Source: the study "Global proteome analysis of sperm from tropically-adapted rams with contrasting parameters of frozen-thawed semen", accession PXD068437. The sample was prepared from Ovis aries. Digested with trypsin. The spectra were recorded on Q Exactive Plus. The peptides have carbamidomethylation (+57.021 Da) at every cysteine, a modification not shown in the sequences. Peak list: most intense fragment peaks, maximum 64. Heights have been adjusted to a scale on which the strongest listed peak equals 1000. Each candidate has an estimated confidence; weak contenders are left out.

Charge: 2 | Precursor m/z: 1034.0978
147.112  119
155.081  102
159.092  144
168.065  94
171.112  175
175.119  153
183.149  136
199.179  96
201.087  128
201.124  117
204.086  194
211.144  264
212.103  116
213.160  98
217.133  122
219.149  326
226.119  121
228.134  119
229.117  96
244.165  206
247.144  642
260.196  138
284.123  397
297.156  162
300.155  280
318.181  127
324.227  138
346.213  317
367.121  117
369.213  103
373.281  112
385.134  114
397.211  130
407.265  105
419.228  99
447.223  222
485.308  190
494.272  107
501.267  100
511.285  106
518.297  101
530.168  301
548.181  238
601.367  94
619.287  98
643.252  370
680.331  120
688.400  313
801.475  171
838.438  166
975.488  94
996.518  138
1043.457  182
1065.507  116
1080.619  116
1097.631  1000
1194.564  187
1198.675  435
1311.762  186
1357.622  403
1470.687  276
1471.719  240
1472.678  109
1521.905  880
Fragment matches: 1097.631 (y11), 1521.905 (y15), 247.144 (b2), 1198.675 (y12), 219.149 (a2), 346.213 (b3), 688.400 (y7), 300.155 (int VAE), 447.223 (int FVAE), 1311.762 (y13), 801.475 (y8), 297.156 (int PAQ), 260.196 (y2), 324.227 (int PLL), 397.211 (int VAEP), 318.181 (int FVA), 147.112 (y1), 373.281 (y3), 601.367 (y6)
Candidate sequences:
* VFVAEPLLTPAQISGGNLLK (confident)
Mods: none
Monoisotopic mass: 2066.1776 Da
Share of listed intensity explained: 45%
Bond coverage: 12 of 19
Observed mass: 2066.181 Da
Order taken from the database: V1-F2, A4-E5, P6-L7, P10-Q12, G15-N17